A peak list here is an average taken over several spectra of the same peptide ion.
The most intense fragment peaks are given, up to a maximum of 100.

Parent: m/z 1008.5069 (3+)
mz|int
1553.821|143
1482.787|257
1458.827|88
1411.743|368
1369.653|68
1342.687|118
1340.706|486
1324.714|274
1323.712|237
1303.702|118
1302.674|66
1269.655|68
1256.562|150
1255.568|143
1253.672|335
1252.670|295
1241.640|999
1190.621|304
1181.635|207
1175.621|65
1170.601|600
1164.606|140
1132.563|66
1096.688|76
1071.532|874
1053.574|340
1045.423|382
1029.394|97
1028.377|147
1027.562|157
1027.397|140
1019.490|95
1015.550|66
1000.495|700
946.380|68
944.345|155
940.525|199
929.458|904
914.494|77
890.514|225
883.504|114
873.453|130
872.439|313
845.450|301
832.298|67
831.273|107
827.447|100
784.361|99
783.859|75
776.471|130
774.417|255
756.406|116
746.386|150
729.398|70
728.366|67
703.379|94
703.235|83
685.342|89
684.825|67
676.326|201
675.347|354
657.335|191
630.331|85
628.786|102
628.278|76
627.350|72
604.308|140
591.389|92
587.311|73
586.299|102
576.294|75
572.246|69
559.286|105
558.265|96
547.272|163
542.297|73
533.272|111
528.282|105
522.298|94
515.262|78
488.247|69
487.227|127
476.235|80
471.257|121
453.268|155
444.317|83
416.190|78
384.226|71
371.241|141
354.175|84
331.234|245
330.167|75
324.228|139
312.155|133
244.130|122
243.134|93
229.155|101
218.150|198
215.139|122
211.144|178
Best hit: SQHC(cam)LQLTPILE(ph)SLAAQYNGQFILAK [90%]
Calculated mass: 3022.4987 Da; Share of listed intensity explained: 18%; Protein: Chaperedoxin (cnoX, P77395)
Fragment ions:
mz,ion
218.150,y2
331.234,y3
444.317,y4
591.389,y5
776.471,y7
890.514,y8
1053.574,y9
1164.606,y10-NH3
1181.635,y10
1190.621,y21-H2O²⁺
1252.670,y11
1253.672,y11+i
1323.712,y12
1324.714,y12+i

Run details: The material is from Escherichia coli. Fragmentation: HCD.